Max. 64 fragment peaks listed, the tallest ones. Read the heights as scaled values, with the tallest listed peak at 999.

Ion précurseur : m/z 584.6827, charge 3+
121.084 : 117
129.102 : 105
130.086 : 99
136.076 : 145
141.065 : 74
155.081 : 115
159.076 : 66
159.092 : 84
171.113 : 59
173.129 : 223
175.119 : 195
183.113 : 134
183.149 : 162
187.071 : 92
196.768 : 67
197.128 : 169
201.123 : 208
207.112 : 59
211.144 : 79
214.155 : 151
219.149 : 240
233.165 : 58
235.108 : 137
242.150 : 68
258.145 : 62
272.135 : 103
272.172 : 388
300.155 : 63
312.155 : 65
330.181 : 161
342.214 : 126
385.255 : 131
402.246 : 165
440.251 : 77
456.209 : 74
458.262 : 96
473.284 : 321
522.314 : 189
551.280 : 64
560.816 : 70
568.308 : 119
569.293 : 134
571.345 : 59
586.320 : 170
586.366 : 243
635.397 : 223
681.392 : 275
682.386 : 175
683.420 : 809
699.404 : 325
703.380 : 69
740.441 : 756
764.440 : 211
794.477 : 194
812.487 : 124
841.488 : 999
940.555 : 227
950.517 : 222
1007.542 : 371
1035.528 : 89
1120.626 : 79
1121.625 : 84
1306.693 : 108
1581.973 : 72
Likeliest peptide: QLSSGLLLVTGPLALNR 0.99
Modified residues: none; Chemical formula: C78H138N22O23; Monoisotopic mass: 1751.0305 Da; Mass error: -2.4 ppm; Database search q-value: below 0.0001; Source protein: Large ribosomal subunit protein eL6 (A0A8C4E4Z1); Position in protein: 129-145; Organism: Dicentrarchus labrax
Ions assigned:
* 175.119 = y1
* 402.246 = y3
* 473.284 = y4
* 586.366 = y5
* 683.420 = y6
* 342.214 = y6++
* 740.441 = y7
* 841.488 = y8
* 940.555 = y9
* 242.150 = b2
* 586.320 = b6
* 699.404 = b7
* 812.487 = b8
* 272.135 = y2-NH3
* 312.155 = b3-NH3
* 456.209 = b5-NH3
* 568.308 = b6-H2O
* 569.293 = b6-NH3
* 681.392 = b7-H2O
* 794.477 = b8-H2O
* 214.155 = a2
* 141.065 = int TG-H2O
* 155.081 = int GP
* 159.076 = int TG
* 171.113 = int GL
* 173.129 = int LS-CO
* 183.113 = int LS-H2O
* 183.149 = int PL-CO
* 201.123 = int LS
* 211.144 = int PL
* 258.145 = int SGL

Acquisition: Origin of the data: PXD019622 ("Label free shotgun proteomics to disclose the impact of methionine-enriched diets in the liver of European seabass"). The sample was obtained from Dicentrarchus labrax. The peptides come from proteins digested with trypsin. Measurements were performed with Q Exactive as the instrument.